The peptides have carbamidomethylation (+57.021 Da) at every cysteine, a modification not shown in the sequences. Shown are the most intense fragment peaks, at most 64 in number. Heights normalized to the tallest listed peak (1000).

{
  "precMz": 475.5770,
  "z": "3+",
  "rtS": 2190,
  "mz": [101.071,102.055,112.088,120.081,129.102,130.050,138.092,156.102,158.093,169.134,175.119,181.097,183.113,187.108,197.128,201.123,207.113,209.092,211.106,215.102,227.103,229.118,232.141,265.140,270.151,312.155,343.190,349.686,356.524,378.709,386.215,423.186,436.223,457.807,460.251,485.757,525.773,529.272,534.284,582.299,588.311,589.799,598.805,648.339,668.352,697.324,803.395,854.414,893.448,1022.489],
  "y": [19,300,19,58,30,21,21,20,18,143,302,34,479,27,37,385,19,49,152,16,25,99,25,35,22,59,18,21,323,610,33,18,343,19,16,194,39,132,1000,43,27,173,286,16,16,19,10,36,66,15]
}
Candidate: EVEPVDARPAADR [confident, 99%]
Elemental formula: C59H97N19O22 | Calculated monoisotopic mass: 1423.7056 Da | Error: +2.5 ppm | Matched intensity: 83% | Backbone bonds with an ion: 10 of 12 | Observed mass: 1423.709 Da | Order not shown by the fragments: P9-A10, A11-D12
Interpreted peaks:
* 102.055 = a1
* 112.088 = Imm-R-NH3
* 158.093 = y1-NH3
* 169.134 = int(PV-CO)
* 175.119 = y1
* 181.097 = y3++
* 187.108 = int(VD-CO)
* 197.128 = int(PV)
* 201.123 = a2
* 209.092 = int(EP-H2O)
* 211.106 = b2-H2O
* 215.102 = int(VD)
* 227.103 = int(EP)
* 229.118 = b2
* 265.140 = y5++
* 312.155 = int(PVD)
* 343.190 = y6++
* 356.524 = y10+++
* 378.709 = y7++
* 436.223 = y8++
* 485.757 = y9++
* 525.773 = y10-NH3++
* 529.272 = y5
* 534.284 = y10++
* 589.799 = y11-H2O++
* 598.805 = y11++
* 648.339 = y12++
* 668.352 = y6-NH3
* 854.414 = y8-NH3

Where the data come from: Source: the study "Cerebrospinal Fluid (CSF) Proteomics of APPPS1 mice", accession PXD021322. The sample is from Mus musculus. Protein cleavage by trypsin. The mass spectrometer used was Q Exactive, with HCD as the fragmentation method.